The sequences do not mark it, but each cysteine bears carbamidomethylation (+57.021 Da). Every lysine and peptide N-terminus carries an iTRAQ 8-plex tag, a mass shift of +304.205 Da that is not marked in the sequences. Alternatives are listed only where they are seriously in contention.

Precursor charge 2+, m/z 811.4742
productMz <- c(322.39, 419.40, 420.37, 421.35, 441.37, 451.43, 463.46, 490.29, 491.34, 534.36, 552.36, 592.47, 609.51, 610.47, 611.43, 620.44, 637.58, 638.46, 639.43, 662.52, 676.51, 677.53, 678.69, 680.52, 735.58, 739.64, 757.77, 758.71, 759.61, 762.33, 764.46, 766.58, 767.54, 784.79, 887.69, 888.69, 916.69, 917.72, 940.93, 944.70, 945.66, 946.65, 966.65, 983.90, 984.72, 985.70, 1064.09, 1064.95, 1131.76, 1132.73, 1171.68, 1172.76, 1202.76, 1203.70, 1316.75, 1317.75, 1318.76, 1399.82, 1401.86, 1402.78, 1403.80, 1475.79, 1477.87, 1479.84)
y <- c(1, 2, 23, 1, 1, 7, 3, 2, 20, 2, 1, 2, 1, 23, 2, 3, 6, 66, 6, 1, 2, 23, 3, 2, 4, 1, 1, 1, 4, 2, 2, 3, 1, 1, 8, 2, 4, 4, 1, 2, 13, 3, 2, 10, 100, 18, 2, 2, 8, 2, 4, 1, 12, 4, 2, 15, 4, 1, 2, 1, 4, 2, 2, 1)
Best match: DAFPPLPEK
P(correct): 0.99
Mods: only the fixed ones
Formula: C62[13C]14H120N16[15N]2O20
Theoretical neutral mass: 1620.9337 Da
Precursor error: +0.1 ppm
Bond coverage: 6 of 8
Source protein: Vigilin (Hdlbp, Q9Z1A6)
Position in protein: 42-50
Explained peaks:
b1: 420.37
b1+i: 421.35
y1: 451.43
a2: 463.46
b2: 491.34
a3: 610.47
b3-H2O: 620.44
b3: 638.46
b3+i: 639.43
y3: 677.53
y3+i: 678.69
b4: 735.58
y5: 887.69
y5+i: 888.69
b6: 945.66
b6+i: 946.65
y6-H2O: 966.65
y6: 984.72
y6+i: 985.70
y7: 1131.76
y7+i: 1132.73
b8: 1171.68
b8+i: 1172.76
y8: 1202.76
y8+i: 1203.70

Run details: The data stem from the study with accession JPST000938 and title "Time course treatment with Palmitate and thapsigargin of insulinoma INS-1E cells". Sample source (organism): Rattus rattus. Recorded for this sample: material: INS-1E insulinoma cells; strain: INS-1E. Digested with trypsin. Instrument: LTQ Orbitrap Velos (fragmentation by CID). The fragment scans are low resolution (about ±0.5 m/z).